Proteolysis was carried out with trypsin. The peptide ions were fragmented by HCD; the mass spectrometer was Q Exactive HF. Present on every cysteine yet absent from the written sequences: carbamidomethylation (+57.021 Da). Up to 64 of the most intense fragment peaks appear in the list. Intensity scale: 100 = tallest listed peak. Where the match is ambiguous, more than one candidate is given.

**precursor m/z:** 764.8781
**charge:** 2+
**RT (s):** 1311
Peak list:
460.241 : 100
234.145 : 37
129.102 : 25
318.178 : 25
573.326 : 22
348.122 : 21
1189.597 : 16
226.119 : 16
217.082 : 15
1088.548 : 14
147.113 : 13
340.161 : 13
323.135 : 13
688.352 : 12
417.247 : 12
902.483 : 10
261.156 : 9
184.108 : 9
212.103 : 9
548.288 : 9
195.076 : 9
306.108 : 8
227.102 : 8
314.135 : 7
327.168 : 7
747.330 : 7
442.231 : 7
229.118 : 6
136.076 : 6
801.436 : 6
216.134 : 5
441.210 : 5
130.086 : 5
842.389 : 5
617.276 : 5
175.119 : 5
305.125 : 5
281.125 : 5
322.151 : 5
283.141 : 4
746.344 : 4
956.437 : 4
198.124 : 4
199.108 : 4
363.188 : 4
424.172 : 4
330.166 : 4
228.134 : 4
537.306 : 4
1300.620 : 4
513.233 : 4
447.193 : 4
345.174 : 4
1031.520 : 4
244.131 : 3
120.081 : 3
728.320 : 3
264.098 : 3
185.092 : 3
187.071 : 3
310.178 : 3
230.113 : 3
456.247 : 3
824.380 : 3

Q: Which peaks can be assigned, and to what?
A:
- y1 +K, 147.113
- y2 +S, 234.145
- y3 +E, 363.188
- y4 +P, 460.241
- y5 +I, 573.326
- y6 +D, 688.352
- y7 +I, 801.436
- y8 +T, 902.483
- y9 +E, 1031.520
- y10 +G, 1088.548
- y11 +T, 1189.597
- b2 +NP, 212.103
- b3 +Q, 340.161
- b4 +T, 441.210
- b7 +GET, 728.320
- b9 +ID, 956.437
- y1-18, 129.102
- y1-17, 130.086
- y2-18, 216.134
- y3-18, 345.174
- y4-18, 442.231
- y12-17, 1300.620
- b2-17, 195.076
- b3-18, 322.151
- b3-17, 323.135
- b8-17, 824.380
- a2, 184.108
- internal GE, 187.071
- internal PQ-28, 198.124
- internal PE-28, 199.108
- internal ES, 217.082
- internal PQ, 226.119
- internal PE, 227.102
- internal ID, 229.118
- internal QT, 230.113
- internal PES, 314.135
- internal PQT, 327.168
- internal TID, 330.166
- internal PQTGE, 513.233

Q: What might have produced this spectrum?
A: {"NPQTGETIDIPESK": "firm"}

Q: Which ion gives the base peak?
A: mz=460.241; ion=y4; description=the last 4 residues (PESK), charge 1+

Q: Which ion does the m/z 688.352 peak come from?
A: m/z 688.352 is y6: the last 6 residues (DIPESK), charge 1+.